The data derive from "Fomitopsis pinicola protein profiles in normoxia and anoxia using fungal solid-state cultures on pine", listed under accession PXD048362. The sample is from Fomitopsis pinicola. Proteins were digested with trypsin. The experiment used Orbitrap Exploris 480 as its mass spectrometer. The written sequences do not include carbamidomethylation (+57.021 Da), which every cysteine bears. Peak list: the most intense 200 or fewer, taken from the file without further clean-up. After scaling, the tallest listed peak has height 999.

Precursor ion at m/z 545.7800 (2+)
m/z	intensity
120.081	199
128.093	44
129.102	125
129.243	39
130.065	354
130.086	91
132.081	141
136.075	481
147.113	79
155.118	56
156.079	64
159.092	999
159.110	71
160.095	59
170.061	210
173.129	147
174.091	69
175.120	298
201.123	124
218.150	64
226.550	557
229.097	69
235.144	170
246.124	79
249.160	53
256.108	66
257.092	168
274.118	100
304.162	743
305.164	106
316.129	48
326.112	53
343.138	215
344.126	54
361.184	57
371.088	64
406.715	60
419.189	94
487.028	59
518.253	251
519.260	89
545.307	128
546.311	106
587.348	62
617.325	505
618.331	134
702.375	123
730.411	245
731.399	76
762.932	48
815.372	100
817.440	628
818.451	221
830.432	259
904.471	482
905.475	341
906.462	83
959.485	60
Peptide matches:
- WSSIVVDER: 99%
Modified residues: none
Formula: C48H75N13O16
Precursor mass error: -0.0 ppm
Matched intensity: 54%
Cleavages seen: 8 of 8
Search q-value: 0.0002
Measured neutral mass: 1089.545 Da
What each peak is: 175.120 [y1], 304.162 [y2], 419.189 [y3], 518.253 [y4], 617.325 [y5], 730.411 [y6], 817.440 [y7], 904.471 [y8], 274.118 [b2], 256.108 [b2-H2O], 343.138 [b3-H2O], 246.124 [a2], 173.129 [SI-CO internal], 201.123 [SI internal], 159.092 [immonium W], 160.095 [immonium W M+1], 305.164 [y2 M+1], 519.260 [y4 M+1], 618.331 [y5 M+1], 905.475 [y8 M+1]